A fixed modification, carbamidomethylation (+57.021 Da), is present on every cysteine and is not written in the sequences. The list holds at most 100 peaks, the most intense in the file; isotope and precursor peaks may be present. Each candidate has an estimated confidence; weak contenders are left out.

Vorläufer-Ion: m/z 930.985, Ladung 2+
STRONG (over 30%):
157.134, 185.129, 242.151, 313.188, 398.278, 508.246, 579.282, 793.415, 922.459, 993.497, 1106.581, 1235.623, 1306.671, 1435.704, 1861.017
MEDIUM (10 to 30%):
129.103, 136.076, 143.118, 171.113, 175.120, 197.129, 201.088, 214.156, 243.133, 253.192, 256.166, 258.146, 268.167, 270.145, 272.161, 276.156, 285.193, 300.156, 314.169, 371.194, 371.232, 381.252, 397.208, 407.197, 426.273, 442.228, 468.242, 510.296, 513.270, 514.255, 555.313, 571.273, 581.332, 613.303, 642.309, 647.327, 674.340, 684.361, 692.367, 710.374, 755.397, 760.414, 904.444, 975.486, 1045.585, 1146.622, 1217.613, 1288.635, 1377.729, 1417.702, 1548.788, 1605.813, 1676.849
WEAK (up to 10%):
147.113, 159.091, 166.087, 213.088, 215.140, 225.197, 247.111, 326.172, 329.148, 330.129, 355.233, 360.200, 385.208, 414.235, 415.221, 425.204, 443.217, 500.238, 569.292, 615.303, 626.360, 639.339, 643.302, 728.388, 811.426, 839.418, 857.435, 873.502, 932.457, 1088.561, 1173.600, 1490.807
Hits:
- AIAGIEAELAETLATMEK (99%)
Formula: C80H137N19O29S; Theoretical neutral mass: 1859.9550 Da; Cleavages seen: 16 of 17; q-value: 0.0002; From protein: UvrABC system protein B (uvrB, A0ABY3Z926); Position in protein: 296-313; Species: Streptomyces rimosus; Neutral mass: 1859.955 Da; Stretches of unproven order: A1-I2
Interpreted peaks: 129.10: y1-H2O, 143.12: GI-CO internal, 147.11: y1, 157.13: a2, 171.11: GI internal, 185.13: b2, 197.13: TL-H2O internal, 201.09: EA internal, 215.14: TL internal, 242.15: IAG internal, 243.13: IE internal, 256.17: b3, 258.15: y2-H2O, 276.16: y2, 285.19: a4, 300.16: GIE internal, 313.19: b4, 330.13: EAE internal, 355.23: IAGI internal, 371.19: AGIE internal, 385.21: AELA internal, 398.28: a5, 407.20: y3, 415.22: LAET internal, 426.27: b5, 443.22: IEAE internal, 508.25: y4, 555.31: b6, 579.28: y5, 692.37: y6, 755.40: b8, 793.42: y7, 904.44: y8-H2O, 922.46: y8, 975.49: y9-H2O, 993.50: y9, 1088.56: y10-H2O, 1106.58: y10, 1217.61: y11-H2O, 1235.62: y11, 1306.67: y12, 1417.70: y13-H2O, 1435.70: y13, 1548.79: y14, 1605.81: y15, 1676.85: y16

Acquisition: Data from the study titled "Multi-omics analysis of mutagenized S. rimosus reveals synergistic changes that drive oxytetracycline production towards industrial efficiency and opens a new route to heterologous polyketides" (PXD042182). Species of origin: Streptomyces rimosus subsp. rimosus. Sample conditions: material: cells. Protein cleavage by trypsin. Spectra from Q Exactive HF. Fragment peaks have been charge-reduced to 1+ wherever their charge could be determined.